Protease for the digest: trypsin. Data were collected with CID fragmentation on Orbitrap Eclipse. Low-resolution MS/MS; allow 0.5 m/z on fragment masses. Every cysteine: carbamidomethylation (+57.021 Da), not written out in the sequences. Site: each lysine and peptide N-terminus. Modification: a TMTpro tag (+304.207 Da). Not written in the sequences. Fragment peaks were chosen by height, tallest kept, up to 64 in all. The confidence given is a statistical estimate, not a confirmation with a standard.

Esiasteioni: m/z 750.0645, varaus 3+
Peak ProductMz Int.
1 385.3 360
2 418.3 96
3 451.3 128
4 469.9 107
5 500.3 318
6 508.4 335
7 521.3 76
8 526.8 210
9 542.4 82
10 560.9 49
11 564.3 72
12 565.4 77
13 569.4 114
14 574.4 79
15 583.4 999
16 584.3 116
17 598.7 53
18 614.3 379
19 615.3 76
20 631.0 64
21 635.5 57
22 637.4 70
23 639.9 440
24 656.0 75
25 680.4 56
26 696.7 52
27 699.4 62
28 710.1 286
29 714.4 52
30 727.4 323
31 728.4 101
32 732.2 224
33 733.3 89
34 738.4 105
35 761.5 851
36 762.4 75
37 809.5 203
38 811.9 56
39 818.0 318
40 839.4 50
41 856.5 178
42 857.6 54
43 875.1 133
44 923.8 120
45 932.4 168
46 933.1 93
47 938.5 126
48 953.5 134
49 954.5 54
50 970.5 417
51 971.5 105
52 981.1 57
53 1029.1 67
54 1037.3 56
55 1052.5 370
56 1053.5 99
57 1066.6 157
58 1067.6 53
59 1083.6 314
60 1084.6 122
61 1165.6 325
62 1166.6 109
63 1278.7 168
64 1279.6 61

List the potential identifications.
IFDEENILNELNDPLR (99%)

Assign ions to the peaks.
y3 at 385.3; y4 at 500.3; y5 at 614.3; y6 at 727.4; y7 at 856.5; y8 at 970.5; y9 at 1083.6; y9(2+) at 542.4; y10(2+) at 598.7; y11(2+) at 656.0; b1 at 418.3; b2 at 565.4; b3 at 680.4; b4 at 809.5; b5 at 938.5; b5(2+) at 469.9; b6 at 1052.5; b6(2+) at 526.8; b7 at 1165.6; b7(2+) at 583.4; b8 at 1278.7; b8(2+) at 639.9; b10(2+) at 761.5; b11(2+) at 818.0; b12(2+) at 875.1; b13(2+) at 932.4; b14(2+) at 981.1; y7-NH3 at 839.4; y8-NH3 at 953.5; y9-NH3 at 1066.6; b8-H2O(2+) at 631.0; y5 isotope at 615.3; y6 isotope at 728.4; y7 isotope at 857.6; y8-NH3 isotope at 954.5; y8 isotope at 971.5; b6 isotope at 1053.5; y9-NH3 isotope at 1067.6; y9 isotope at 1084.6; b7 isotope at 1166.6; b8 isotope at 1279.6

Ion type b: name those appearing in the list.
b1, b2, b3, b4, b5, b6, b7, b8, b10, b11, b12, b13 and b14.

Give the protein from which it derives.
Potassium/sodium hyperpolarization-activated cyclic nucleotide-gated channel 1 (HCN1, O60741), residues 443 to 458.

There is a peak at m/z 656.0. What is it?
Ion y11(2+) is the peak at m/z 656.0: the last 11 residues (NILNELNDPLR), charge 2+.

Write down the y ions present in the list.
y3, y4, y5, y6, y7, y8, y9, y10 and y11.